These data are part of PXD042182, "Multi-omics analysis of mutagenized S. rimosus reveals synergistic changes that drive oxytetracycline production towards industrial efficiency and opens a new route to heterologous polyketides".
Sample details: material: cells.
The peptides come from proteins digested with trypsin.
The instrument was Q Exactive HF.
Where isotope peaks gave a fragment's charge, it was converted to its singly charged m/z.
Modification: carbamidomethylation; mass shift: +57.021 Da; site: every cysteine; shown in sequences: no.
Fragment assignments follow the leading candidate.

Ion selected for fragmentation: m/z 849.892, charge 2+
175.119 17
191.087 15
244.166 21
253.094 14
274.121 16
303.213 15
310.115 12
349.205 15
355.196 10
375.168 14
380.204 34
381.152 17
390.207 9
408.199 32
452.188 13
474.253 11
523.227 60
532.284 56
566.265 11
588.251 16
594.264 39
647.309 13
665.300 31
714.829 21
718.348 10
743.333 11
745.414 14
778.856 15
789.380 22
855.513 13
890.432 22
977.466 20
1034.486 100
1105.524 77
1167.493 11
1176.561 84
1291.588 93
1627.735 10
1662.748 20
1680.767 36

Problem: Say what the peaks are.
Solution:
y(1) 175.119
y(4) 390.207
y(6) 532.284
y(7) 647.309
y(8) 718.348
y(9) 789.380
y(10) 890.432
y(11) 977.466
y(12) 1034.486
y(13) 1105.524
y(14) 1176.561
y(15) 1291.588
y(16)(2+) 714.829
y(17)(2+) 743.333
y(18)(2+) 778.856
y(19) 1627.735
b(5) 408.199
b(6) 523.227
b(7) 594.264
b(8) 665.300
b(14) 1167.493
a(5) 380.204
a(7) 566.265
internal-HD 253.094
internal-GHD 310.115
internal-AGHD 381.152

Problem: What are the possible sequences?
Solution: AAAGHDAAGSTAADAAGTGR
Confidence: confident, 99%
Also possible: none found